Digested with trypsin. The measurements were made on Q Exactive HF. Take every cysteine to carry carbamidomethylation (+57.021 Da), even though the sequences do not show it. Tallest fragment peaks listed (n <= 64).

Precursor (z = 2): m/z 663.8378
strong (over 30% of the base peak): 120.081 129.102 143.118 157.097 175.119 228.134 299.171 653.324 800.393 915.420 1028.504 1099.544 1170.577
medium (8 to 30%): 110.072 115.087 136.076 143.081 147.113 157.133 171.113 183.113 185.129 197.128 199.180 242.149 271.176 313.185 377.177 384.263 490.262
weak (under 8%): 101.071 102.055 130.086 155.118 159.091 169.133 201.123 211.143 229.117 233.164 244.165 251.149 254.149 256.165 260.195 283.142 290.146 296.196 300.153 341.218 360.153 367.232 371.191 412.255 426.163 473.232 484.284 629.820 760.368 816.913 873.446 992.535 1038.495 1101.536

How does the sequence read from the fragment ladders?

Precursor neutral mass is 1325.661 Da (m/z 663.8378, charge state 2+).

Beginning at water plus a proton (19.018), read the y ions from the C-terminus:
y1 175.119: +156.101 = R
y2 290.146: +115.027 = D
y3 377.177: +87.031 = S
y4 490.262: +113.085 = L/I
y5 653.324: +163.062 = Y
y6 800.393: +147.069 = F
y7 915.420: +115.027 = D
y8 1028.504: +113.084 = L/I
y9 1099.544: +71.040 = A
y10 1170.577: +71.033 = A
Delta mass, final y ion to intact peptide (MH+): 156.09 = a gap that may be R, or G + V (this step gives no order)

b ions, from the N-terminus, starting at a proton (1.007):
b? 157.097: +156.090 = a gap that may be R, or G + V (this step gives no order)
b? 228.134: +71.037 = A
b? 299.171: +71.037 = A
b? 412.255: +113.084 = L/I

Putting the steps together: <gap 156.090>AALDFYLSDR. This is not a full sequence. Each L may be isoleucine.

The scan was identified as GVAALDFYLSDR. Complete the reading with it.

Gap 156.090 -> GV (156.090)
The whole peptide comes to 1325.662 Da, against 1325.661 measured.

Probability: 0.99
Peak annotations: 115.087 int AA-CO, 120.081 imm. F, 129.102 a2, 136.076 imm. Y, 143.081 int AA, 143.118 int VA-CO, 157.097 b2, 157.133 int AL-CO, 171.113 int VA, 175.119 y1, 183.113 int LS-H2O, 185.129 int AL, 201.123 int LS, 228.134 b3, 229.117 int LD, 242.149 int VAA, 256.165 int AAL, 271.176 a4, 290.146 y2, 299.171 b4, 300.153 int ALD, 360.153 y3-NH3, 371.191 int AALD, 377.177 y3, 384.263 a5, 412.255 b5, 426.163 int DFY, 473.232 y4-NH3, 490.262 y4, 653.324 y5, 800.393 y6, 915.420 y7, 1028.504 y8, 1099.544 y9, 1170.577 y10